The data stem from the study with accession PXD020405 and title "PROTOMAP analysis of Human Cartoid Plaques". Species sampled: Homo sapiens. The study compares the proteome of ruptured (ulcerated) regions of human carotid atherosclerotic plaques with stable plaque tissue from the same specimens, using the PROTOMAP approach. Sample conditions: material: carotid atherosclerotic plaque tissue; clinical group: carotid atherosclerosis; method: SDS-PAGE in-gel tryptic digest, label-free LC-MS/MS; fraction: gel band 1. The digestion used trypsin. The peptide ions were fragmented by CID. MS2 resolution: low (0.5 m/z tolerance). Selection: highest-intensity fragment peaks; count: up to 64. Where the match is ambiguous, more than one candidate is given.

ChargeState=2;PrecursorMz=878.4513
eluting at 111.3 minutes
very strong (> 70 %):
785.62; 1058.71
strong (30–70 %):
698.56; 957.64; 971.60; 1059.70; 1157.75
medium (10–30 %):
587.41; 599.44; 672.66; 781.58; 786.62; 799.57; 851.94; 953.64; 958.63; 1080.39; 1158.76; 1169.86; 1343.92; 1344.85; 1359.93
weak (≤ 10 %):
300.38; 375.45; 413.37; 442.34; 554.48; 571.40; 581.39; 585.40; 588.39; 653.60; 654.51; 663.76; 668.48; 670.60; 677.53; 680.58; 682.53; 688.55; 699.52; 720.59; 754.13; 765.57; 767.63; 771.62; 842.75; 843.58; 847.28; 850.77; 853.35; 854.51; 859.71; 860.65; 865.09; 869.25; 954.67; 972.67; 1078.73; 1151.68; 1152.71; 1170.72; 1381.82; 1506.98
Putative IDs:
1) LGELWVTD[+57.0215]PTPDSLR [strong]
Modifications: carbamidomethylation on D8
Elemental formula: C78H122N20O26
Calculated mass: 1754.8839 Da
Mass error: +2.4 ppm
Intensity explained: 79%
Protein match: Tenascin-X (TNXB, P22105)
Location: 1677-1691
Order not shown by the fragments: L1-E3, P11-D12, S13-R15
Labelled peaks: {"300.38": "b(3)", "375.45": "y(3)", "413.37": "b(4)", "571.40": "a(5)", "581.39": "b(5)-H2O", "587.41": "y(5)", "588.39": "y(5) 13C", "599.44": "b(5)", "672.66": "y(11)²⁺", "680.58": "b(6)-H2O", "688.55": "y(6)", "698.56": "b(6)", "699.52": "b(6) 13C", "767.63": "y(7)-H2O", "771.62": "a(7)", "781.58": "b(7)-H2O", "785.62": "y(7)", "786.62": "y(7) 13C", "799.57": "b(7)", "953.64": "b(8)-H2O", "954.67": "b(8)-H2O 13C", "957.64": "y(8)", "958.63": "y(8) 13C", "971.60": "b(8)", "972.67": "b(8) 13C", "1058.71": "y(9)", "1059.70": "y(9) 13C", "1151.68": "b(10)-H2O", "1152.71": "b(10)-H2O 13C", "1157.75": "y(10)", "1158.76": "y(10) 13C", "1169.86": "b(10)", "1170.72": "b(10) 13C", "1343.92": "y(11)", "1344.85": "y(11) 13C", "1381.82": "b(12)"}